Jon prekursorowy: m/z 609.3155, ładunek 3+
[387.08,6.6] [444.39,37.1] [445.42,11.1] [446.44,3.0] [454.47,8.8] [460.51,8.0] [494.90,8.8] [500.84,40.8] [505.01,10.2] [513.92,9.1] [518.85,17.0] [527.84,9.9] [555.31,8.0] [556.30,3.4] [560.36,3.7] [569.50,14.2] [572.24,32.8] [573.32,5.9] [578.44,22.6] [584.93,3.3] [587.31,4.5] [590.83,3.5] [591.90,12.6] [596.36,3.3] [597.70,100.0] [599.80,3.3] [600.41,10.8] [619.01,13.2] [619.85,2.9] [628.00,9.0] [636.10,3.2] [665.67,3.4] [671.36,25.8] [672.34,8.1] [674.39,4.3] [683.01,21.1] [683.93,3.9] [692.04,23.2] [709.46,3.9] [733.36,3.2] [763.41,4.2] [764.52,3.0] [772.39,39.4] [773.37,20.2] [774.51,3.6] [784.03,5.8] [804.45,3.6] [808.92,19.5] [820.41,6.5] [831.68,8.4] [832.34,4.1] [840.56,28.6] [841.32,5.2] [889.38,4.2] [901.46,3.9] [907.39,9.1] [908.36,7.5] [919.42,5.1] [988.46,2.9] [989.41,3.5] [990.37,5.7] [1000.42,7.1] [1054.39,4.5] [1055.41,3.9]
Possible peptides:
1. KITFDTNSFTVQPAEK | 0.99
Chemical formula: C82H128N20O27 | Precursor mass error: -0.6 ppm | Intensity explained: 54% | Bonds covered: 6 of 15 | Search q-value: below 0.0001 | Precursor neutral mass: 1824.925 Da
Interpreted peaks:
y4: 444.39
y4 M+1: 445.42
b8^2: 454.47
y8^2: 460.51
y9-H2O^2: 494.90
b9-H2O^2: 518.85
b9^2: 527.84
b10-H2O^2: 569.50
y5: 572.24
y5 M+1: 573.32
b10^2: 578.44
b5-H2O: 587.31
b11-H2O^2: 619.01
b11^2: 628.00
y6: 671.36
y6 M+1: 672.34
b12-H2O^2: 683.01
b12^2: 692.04
y7: 772.39
y7 M+1: 773.37
b7: 820.41
b15^2 or y15-H2O^2: 840.56
b8-H2O: 889.38
y8-H2O: 901.46
b8: 907.39
y8: 919.42
y9-H2O: 988.46

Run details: Taxonomy: Bemisia tabaci. Experimental condition: material: whole adult insects; medium: cotton seedlings. The enzyme used for digestion was trypsin. The spectra were recorded on LTQ Orbitrap Velos. Fragments were measured at unit resolution, so match them within 0.5 m/z.